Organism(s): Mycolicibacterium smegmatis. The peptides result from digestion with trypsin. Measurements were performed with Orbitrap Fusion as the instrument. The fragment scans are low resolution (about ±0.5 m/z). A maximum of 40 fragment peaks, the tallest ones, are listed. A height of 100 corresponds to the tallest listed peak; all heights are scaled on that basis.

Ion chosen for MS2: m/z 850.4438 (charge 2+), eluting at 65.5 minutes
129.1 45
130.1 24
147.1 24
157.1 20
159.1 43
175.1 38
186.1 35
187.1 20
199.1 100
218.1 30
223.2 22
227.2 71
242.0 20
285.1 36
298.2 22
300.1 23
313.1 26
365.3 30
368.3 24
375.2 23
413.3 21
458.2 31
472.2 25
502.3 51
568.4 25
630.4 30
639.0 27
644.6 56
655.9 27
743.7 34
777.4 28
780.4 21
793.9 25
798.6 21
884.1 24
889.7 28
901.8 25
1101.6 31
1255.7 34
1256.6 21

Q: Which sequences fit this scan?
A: {"ILADWDNELKHFAK": 0.99}

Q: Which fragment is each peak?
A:
199.1 a2
227.2 b2
644.6 y10++
502.3 y4
129.1 y1-H2O
159.1 Imm-W
743.7 y6
1101.6 y9
365.3 y3
630.4 y5
218.1 y2
777.4 b13++
793.9 y13++
147.1 y1
298.2 b3
413.3 b4

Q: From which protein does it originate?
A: Ferredoxin-dependent glutamate synthase 1 (MSMEG_6459, A0R684), residues 1493 to 1506; it is shared, with other genes numbering 1.

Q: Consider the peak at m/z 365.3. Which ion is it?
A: m/z 365.3 is y3: the last 3 residues (FAK), charge 1+.

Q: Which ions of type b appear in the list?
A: b2, b3, b4 and b13.

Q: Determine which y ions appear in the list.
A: y1, y2, y3, y4, y5, y6, y9, y10 and y13.